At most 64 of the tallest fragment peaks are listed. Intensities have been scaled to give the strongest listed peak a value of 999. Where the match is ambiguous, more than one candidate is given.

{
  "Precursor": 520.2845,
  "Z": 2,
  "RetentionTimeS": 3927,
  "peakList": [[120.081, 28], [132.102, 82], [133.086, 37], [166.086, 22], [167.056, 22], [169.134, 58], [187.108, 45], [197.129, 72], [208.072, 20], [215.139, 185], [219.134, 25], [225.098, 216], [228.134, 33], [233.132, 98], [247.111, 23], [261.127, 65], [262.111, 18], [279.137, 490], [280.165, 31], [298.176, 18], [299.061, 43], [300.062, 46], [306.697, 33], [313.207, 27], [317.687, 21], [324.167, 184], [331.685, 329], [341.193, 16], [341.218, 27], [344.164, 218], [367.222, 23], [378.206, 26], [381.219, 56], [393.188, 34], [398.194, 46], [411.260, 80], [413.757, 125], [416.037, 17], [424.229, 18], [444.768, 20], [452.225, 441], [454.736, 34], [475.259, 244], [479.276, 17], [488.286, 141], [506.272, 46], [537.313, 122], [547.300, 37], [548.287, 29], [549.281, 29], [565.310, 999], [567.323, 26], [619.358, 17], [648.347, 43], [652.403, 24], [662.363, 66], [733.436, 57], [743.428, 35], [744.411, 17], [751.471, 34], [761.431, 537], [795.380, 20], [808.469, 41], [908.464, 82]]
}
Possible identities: {"SHVQIPVM(ox)L": "99%"}
Chemical formula: C46H78N12O13S
Monoisotopic mass: 1038.5532 Da
Precursor mass error: +1.2 ppm
Bond coverage: 7 of 8
Observed mass: 1038.554 Da
Stretches of unproven order: S1-H2
Ions assigned:
132.102,y1
169.134,PV-CO internal
197.129,PV internal
215.139,y2-CH4SO
225.098,b2
228.134,VQ internal
247.111,VM(ox) internal
261.127,y2-H2O
279.137,y2
324.167,b3
331.685,b6²⁺
341.218,VQI internal
344.164,PVM(ox) internal
378.206,y3
381.219,b7²⁺
411.260,y4-CH4SO
424.229,a4
452.225,b4
454.736,b8²⁺
475.259,y4
488.286,prec-CH4SO²⁺
537.313,a5
547.300,b5-H2O
548.287,b5-NH3
565.310,b5
652.403,y6-CH4SO
662.363,b6
733.436,a7
744.411,b7-NH3
751.471,y7-CH4SO
761.431,b7
908.464,b8

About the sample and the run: The sample was prepared from Homo sapiens. Sample details: extract: HLA-I bound peptides (immunoprecipitation). Measurement was carried out with no protease digestion. Which instrument and fragmentation? Orbitrap Fusion Lumos and HCD.